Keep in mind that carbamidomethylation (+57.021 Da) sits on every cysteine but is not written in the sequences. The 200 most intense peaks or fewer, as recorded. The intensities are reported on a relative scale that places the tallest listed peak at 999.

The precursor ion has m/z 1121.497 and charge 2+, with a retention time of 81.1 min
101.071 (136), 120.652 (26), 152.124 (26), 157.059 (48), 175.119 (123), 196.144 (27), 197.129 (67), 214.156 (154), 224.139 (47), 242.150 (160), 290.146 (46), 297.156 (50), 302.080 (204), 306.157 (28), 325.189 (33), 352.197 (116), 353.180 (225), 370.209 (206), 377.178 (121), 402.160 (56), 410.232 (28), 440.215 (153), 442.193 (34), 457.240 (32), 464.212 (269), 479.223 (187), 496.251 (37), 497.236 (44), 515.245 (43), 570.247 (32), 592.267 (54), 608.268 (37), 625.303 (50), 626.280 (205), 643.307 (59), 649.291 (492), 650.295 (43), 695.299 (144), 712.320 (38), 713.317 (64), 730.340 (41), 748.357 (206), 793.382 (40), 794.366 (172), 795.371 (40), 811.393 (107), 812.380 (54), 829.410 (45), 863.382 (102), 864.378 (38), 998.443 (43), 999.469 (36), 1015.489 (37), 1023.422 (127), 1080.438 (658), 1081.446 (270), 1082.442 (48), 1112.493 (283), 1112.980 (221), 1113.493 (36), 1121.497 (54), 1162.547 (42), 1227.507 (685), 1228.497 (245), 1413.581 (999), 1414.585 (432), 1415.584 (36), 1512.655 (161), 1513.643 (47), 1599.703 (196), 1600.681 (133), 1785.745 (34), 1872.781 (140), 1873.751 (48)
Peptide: QLQSGESVWFGCDVGQSSDR, secure
Formula: C93H140N28O35S
Calculated monoisotopic mass: 2240.9757 Da
Intensity explained: 81%
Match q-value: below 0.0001
Protein's organism: Liquorilactobacillus hordei
Residues whose order the peaks leave open: Q1-L2, G5-E6
What each peak is: a1 101.071, y1 175.119, a2 214.156, b2-H2O 224.139, b2 242.150, y2 290.146, b3-H2O 352.197, b3-NH3 353.180, b3 370.209, y3 377.178, int. QSGE 402.160, b4-NH3 440.215, b4 457.240, y4 464.212, b5-H2O 496.251, b5-NH3 497.236, y5 592.267, b6-H2O 625.303, b6-NH3 626.280, b6 643.307, y6 649.291, y6 13C 650.295, b7-H2O 712.320, b7-NH3 713.317, b7 730.340, y7 748.357, b8-H2O 811.393, b8-NH3 812.380, b8 829.410, y8 863.382, y8 13C 864.378, b9 1015.489, y9 1023.422, y10 1080.438, y10 13C 1081.446, y10 13C2 1082.442, precursor-H2O²⁺ 1112.493, precursor-NH3²⁺ 1112.980, precursor²⁺ 1121.497, b10 1162.547, y11 1227.507, y12 1413.581, y12 13C 1414.585, y12 13C2 1415.584, y13 1512.655, y14 1599.703, y16 1785.745, y17 1872.781

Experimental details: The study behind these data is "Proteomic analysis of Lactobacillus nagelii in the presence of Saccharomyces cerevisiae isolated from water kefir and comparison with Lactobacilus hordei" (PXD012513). Experimental condition: organism: Liquorilactobacillus hordei; strain: TMW 1.1822; material: whole culture cells; treatment: none (single culture); time: 10 hour; medium: water kefir medium. Protease for the digest: trypsin. These are HCD spectra acquired on Q Exactive HF.